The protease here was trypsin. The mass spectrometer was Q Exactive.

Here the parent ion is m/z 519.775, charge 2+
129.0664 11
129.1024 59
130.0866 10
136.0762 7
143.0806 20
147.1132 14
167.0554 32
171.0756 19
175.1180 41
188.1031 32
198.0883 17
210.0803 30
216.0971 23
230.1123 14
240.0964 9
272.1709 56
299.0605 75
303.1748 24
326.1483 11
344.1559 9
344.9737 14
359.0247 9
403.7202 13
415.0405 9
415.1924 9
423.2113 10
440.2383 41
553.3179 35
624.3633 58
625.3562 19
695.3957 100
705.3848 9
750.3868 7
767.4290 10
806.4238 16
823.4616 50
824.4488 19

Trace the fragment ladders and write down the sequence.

Precursor: m/z 519.775; charge: 2+; neutral mass: 1037.535 Da.

Beginning at water plus a proton (19.018), read the y ions from the C-terminus:
y1 175.1180: +156.1002 = R
y2 303.1748: +128.0568 = Q
y3 440.2383: +137.0635 = H
y4 553.3179: +113.0796 = L/I
y5 624.3633: +71.0454 = A
y6 695.3957: +71.0324 = A
y7 823.4616: +128.0659 = Q
The gap from the last y ion to the whole peptide (MH+) is 215.08, which corresponds to a gap that could be N + T, or Q + S

b series from the N-terminal end, starting value H+ (1.007):
b2 216.0971: +215.0898 = a gap that could be N + T, or Q + S
b3 344.1559: +128.0588 = Q
b4 415.1924: +71.0365 = A

Reading, N- to C-terminus: [215.0898 Da]QAALHQR (unresolved stretches are given as masses). Mass does not tell L from I, so L stands for either.

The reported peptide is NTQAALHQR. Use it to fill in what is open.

NT accounts for the 215.0898 gap (calc. 215.091).
The peptide's calculated mass is 1037.537 Da.

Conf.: 99%
Peak labels: int AA (143.0806) | y1 (175.1180) | a2 (188.1031) | b2-H2O (198.0883) | b2 (216.0971) | int TQ (230.1123) | y2 (303.1748) | b3-H2O (326.1483) | b3 (344.1559) | y7-NH3^2 (403.7202) | b4 (415.1924) | y3-NH3 (423.2113) | y3 (440.2383) | y4 (553.3179) | y5 (624.3633) | y6 (695.3957) | y7-NH3 (806.4238) | y7 (823.4616)